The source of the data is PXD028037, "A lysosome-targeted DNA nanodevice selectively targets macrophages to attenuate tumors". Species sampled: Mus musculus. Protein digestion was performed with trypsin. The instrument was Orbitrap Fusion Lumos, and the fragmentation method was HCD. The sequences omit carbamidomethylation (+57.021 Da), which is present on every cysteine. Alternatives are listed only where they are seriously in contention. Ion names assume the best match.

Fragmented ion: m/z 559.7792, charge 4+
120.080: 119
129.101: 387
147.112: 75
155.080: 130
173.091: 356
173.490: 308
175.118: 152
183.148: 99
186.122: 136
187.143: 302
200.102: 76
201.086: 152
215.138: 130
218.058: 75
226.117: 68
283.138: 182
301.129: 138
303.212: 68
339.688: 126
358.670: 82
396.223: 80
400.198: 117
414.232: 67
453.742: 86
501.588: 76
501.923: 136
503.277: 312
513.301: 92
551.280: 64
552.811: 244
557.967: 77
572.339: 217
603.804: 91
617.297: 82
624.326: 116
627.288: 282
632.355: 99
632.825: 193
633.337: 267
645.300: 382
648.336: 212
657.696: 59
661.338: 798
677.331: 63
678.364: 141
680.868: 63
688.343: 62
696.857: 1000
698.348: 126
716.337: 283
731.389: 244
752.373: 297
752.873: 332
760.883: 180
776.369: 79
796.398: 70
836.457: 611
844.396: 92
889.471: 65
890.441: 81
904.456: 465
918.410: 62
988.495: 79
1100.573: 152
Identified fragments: 175.118 y1, 678.364 y5, 339.688 y5²⁺, 453.742 y7²⁺, 503.277 y8²⁺, 552.811 y9²⁺, 632.825 y10²⁺, 661.338 y11²⁺, 696.857 y12²⁺, 760.883 y13²⁺, 796.398 y14²⁺, 301.129 b2, 400.198 b3, 645.300 b6, 716.337 b7, 358.670 b7²⁺, 844.396 b8, 776.369 y6-NH3, 688.343 y12-NH3²⁺, 752.373 y13-NH3²⁺, 627.288 b6-H2O, 173.091 int. EA-CO, 200.102 int. AQ, 201.086 int. EA, 218.058 int. GC, 120.080 imm. F, 752.873 y13-NH3²⁺ iso1
Peptide: YHVSSAAQAGCVVLDEAFRR
Confidence: 0.99
PTMs: only the fixed ones
Calculated mass: 2235.0855 Da
Share of listed intensity explained: 53%
Protein: Beta-hexosaminidase subunit alpha (Hexa, P29416)
Measured neutral mass: 2235.088 Da
Stretches of unproven order: Y1-H2, S4-A6, L14-D15, E16-R19